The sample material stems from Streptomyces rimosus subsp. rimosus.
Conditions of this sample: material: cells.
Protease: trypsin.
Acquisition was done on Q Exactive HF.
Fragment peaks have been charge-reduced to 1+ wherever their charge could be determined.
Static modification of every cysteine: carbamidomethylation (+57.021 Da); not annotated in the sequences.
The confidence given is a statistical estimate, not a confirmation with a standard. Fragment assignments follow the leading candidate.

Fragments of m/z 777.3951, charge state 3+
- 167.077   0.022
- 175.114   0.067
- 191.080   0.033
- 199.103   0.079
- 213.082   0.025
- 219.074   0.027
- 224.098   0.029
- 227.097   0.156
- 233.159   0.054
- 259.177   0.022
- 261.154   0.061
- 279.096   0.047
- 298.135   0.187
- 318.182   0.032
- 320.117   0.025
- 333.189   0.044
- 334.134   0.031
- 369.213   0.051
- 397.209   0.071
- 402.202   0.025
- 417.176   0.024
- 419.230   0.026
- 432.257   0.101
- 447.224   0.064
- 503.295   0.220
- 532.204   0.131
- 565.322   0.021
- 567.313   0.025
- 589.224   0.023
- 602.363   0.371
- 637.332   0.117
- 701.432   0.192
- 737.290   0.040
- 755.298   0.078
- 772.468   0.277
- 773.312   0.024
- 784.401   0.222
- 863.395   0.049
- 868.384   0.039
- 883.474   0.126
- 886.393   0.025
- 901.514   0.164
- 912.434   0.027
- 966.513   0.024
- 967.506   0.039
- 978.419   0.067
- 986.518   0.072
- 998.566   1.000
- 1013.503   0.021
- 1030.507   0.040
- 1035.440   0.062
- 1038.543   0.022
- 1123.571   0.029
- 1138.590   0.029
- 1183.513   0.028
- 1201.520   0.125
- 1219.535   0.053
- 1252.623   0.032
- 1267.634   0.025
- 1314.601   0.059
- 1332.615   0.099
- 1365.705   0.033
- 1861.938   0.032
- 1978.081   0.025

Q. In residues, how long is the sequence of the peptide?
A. It has 23 residues.

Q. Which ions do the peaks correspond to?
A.
* 998.566 = y10
* 602.363 = y6
* 772.468 = y8
* 503.295 = y5
* 701.432 = y7
* 901.514 = y9
* 532.204 = internal-PDGFD
* 1201.520 = b12-H2O
* 432.257 = y4
* 1332.615 = b13
* 397.209 = internal-PEAV
* 978.419 = b9
* 447.224 = b4
* 1035.440 = b10
* 1314.601 = b13-H2O
* 1219.535 = b12
* 863.395 = b8
* 333.189 = y3
* 318.182 = b3
* 419.230 = a4
* 567.313 = internal-PEAVVA
* 417.176 = internal-PDGF
* 589.224 = internal-PDGFDG

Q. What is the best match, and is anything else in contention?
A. IFGEPDGFDGPSLPEAVVAVSAR [99%]

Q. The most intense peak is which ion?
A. The ion y10 gives the peak at m/z 998.566; it corresponds to the last 10 residues (PEAVVAVSAR), charge 1+.

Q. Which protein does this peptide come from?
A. D-lactate dehydrogenase (cytochrome) (SRIMR7_04535, A0ABY3YUR1), residues 751 to 773.

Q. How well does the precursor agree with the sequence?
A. The computed m/z is 777.3936; the error is therefore +1.9 ppm.

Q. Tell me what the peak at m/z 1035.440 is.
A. Assignment for m/z 1035.440: b10, i.e. the first 10 residues (IFGEPDGFDG), charge 1+.